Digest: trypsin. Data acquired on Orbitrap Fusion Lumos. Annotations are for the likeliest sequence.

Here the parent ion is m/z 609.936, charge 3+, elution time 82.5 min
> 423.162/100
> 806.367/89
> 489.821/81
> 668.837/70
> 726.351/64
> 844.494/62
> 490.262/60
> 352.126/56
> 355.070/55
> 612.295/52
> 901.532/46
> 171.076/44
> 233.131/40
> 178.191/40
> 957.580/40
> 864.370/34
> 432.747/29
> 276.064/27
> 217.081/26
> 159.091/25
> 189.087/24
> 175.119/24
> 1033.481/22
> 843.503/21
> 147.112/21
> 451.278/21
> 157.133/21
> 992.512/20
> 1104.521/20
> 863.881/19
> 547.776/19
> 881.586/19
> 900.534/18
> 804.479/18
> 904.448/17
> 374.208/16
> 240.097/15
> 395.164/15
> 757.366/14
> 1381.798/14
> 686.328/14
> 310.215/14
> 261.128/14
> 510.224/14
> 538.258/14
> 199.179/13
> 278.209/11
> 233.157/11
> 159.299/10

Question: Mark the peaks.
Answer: 175.12: y(1), 189.09: a(2), 217.08: b(2), 432.75: y(7) 2+, 490.26: y(8) 2+, 547.78: y(9) 2+, 612.30: y(10) 2+, 668.84: y(11) 2+, 726.35: y(12) 2+, 806.37: y(13) 2+, 863.88: y(14) 2+

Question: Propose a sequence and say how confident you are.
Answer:
#1 TDC[+57.0215]DIEDDRLAAMFR - near certain, 99%

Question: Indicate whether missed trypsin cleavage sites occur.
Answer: 1, C-terminal to R9.

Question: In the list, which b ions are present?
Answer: b2.